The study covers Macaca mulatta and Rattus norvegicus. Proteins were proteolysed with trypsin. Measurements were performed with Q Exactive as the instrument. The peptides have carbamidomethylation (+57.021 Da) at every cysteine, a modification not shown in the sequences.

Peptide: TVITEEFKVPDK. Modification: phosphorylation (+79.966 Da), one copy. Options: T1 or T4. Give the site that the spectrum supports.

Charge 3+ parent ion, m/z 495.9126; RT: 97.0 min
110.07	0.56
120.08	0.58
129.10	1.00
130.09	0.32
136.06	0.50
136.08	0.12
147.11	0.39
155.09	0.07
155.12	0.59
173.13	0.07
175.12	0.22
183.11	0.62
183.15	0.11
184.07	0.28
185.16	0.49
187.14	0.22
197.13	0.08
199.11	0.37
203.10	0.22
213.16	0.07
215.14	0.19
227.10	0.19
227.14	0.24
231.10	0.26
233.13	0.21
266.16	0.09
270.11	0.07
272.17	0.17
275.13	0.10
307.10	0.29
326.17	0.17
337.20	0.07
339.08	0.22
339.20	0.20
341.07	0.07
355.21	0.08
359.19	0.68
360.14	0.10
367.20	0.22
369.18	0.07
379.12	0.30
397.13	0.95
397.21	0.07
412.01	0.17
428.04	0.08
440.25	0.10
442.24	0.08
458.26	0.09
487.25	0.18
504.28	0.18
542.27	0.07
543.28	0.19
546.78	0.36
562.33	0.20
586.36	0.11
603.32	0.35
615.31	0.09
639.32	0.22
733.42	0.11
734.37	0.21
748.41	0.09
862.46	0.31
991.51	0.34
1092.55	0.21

T1 bears the modification, and the peptide is T(+79.97)VITEEFKVPDK. When tested against y9++ at 546.78, y10++ at 603.32 and y9+ at 1092.55, the placement at T1 holds and the placement at T4 does not.

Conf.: 99%
Fragment matches: 120.08 imm. F, 129.10 y1-H2O+, 130.09 y1-NH3+, 147.11 y1+, 183.11 b2-H3PO4+, 359.19 y3+, 360.14 internal-TEE, 440.25 y4-H2O+, 458.26 y4+, 487.25 y8-H2O++, 504.28 internal-EFKV, 546.78 y9++, 586.36 y5+, 603.32 y10++, 733.42 y6+, 862.46 y7+, 991.51 y8+, 1092.55 y9+